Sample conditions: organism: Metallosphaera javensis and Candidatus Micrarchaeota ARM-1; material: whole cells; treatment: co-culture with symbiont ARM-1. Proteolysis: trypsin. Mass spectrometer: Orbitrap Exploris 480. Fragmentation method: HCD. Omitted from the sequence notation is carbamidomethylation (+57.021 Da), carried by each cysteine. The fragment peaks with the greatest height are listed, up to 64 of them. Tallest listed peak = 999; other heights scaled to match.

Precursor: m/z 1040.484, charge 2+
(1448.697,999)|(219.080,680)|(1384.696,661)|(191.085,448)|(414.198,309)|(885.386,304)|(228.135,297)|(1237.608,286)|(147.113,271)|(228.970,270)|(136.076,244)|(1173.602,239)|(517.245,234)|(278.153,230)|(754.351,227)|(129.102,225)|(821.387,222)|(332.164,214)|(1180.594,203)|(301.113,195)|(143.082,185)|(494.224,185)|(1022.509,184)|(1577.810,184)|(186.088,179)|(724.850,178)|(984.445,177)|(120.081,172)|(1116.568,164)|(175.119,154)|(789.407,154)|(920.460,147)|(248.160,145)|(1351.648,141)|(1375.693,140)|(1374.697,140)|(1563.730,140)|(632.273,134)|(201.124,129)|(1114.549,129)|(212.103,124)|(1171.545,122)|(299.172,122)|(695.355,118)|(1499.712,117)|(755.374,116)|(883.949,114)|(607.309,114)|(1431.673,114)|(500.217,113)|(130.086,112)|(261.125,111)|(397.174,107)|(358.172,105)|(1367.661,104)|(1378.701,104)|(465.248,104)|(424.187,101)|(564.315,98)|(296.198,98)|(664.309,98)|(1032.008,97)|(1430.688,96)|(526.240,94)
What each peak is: {"147.11": "y(1) +K", "278.15": "y(2) +M", "494.22": "y(4) +TD", "607.31": "y(5) +I", "754.35": "y(6) +M(ox)", "885.39": "y(7) +M", "984.45": "y(8) +V", "1180.59": "y(10) +PV", "1237.61": "y(11) +G", "1351.65": "y(12) +N", "1448.70": "y(13) +P", "724.85": "y(13)(2+)", "1563.73": "y(14) +D", "219.08": "b(2) +SM", "332.16": "b(3) +L", "517.25": "b(5) +NA", "632.27": "b(6) +D", "129.10": "y(1)-H2O", "130.09": "y(1)-NH3", "261.13": "y(2)-NH3", "821.39": "y(7)-CH4SO", "920.46": "y(8)-CH4SO", "1173.60": "y(11)-CH4SO", "1384.70": "y(13)-CH4SO", "1430.69": "y(13)-H2O", "1431.67": "y(13)-NH3", "500.22": "b(5)-NH3", "191.09": "a(2)", "186.09": "int NA", "212.10": "int PN", "228.14": "int LN", "296.20": "int PVV", "299.17": "int LNA", "301.11": "int NAD", "414.20": "int LNAD", "465.25": "int PNGPV", "564.32": "int PNGPVV"}
Best hit: SMLNADPNGPVVMM(ox)ITDMK - good, 95%
Modifications: oxidation on M14
Calculated mass: 2078.9509 Da
Matched intensity: 70%